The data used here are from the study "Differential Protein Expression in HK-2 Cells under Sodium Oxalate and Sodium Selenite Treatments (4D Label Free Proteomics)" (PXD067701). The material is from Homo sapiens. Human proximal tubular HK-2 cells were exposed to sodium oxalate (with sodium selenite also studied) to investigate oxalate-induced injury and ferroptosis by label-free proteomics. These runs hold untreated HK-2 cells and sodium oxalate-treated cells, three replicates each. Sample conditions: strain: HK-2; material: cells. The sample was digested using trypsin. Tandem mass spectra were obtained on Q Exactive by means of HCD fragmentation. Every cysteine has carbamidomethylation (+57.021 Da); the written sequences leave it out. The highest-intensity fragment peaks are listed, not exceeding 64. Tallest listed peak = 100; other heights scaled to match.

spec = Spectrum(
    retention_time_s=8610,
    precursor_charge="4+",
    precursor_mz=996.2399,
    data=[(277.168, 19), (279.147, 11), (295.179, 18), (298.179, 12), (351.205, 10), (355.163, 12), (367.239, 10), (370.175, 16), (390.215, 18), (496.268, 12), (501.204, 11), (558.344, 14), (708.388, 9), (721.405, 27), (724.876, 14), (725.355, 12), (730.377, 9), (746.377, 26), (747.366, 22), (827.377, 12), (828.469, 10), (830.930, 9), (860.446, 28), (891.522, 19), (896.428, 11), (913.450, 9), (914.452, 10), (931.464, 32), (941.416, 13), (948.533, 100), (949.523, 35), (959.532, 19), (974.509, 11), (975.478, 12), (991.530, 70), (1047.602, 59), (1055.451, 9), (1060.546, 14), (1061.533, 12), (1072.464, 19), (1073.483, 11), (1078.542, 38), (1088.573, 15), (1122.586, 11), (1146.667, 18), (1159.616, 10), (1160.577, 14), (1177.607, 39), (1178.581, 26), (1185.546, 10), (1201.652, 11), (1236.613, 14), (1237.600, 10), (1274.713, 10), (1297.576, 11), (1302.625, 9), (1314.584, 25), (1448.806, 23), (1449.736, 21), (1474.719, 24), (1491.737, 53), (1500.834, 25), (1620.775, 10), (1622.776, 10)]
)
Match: IGYNPDTVAFVPISGWNGDNMLEPSANMPWFK(carb)GWK [40%]
Measured neutral mass: 3980.930 Da
Annotated peaks: 390.215: y3, 708.388: y5, 991.530: y7, 496.268: y7++, 1122.586: y8, 1236.613: y9, 1491.737: y12, 746.377: y12++, 1620.775: y13, 931.464: b9, 1078.542: b10, 1177.607: b11, 974.509: y7-NH3, 1474.719: y12-NH3, 913.450: b9-H2O, 1160.577: b11-NH3, 298.179: int PIS, 370.175: int PSAN